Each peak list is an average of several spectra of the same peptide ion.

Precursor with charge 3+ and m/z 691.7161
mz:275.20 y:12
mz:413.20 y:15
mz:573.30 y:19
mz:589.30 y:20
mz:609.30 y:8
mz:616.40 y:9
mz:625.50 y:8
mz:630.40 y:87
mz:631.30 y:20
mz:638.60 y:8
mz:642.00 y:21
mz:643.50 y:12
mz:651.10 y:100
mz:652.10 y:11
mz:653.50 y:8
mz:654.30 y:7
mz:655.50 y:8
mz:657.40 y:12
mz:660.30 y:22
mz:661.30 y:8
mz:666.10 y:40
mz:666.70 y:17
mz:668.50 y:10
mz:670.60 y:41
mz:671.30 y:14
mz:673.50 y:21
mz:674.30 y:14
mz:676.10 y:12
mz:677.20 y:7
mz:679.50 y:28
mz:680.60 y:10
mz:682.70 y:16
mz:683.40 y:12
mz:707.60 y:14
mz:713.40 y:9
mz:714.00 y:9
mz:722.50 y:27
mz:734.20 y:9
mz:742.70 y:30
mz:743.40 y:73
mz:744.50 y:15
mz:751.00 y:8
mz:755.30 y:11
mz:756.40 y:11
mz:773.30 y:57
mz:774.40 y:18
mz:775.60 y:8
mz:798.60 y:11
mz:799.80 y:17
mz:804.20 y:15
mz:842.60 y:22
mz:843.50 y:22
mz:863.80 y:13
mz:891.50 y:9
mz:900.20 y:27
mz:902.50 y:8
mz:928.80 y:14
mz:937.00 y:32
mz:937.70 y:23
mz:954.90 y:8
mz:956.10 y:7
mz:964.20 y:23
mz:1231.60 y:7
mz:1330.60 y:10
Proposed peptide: SLFQIAIENSQVLGNALGAK (confidence 99%)
Modified residues: none; Cleavages seen: 11 of 19; Protein match: NASP-related protein sim3 (sim3, Q9USQ4); Protein positions: 83-102
Peak identities:
m/z 275.20: y3
m/z 573.30: y6
m/z 630.40: y7
m/z 743.40: y8
m/z 842.60: y9
m/z 651.10: y13++
m/z 707.60: y14++
m/z 742.70: y15++
m/z 937.00: y18++
m/z 589.30: b5
m/z 660.30: b6
m/z 773.30: b7
m/z 902.50: b8
m/z 1231.60: b11
m/z 616.40: b11++
m/z 1330.60: b12
m/z 666.10: b12++
m/z 722.50: b13++
m/z 751.00: b14++
m/z 900.20: b17++
m/z 964.20: b19++
m/z 642.00: y13-H2O++
m/z 756.40: b7-NH3
m/z 713.40: b13-H2O++
m/z 954.90: b19-H2O++
m/z 631.30: y7 isotope
m/z 661.30: b6 isotope
m/z 744.50: y8 isotope
m/z 774.40: b7 isotope

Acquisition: The sample was obtained from Schizosaccharomyces pombe. Fragmentation | CID. MS2 resolution: low (0.5 m/z tolerance).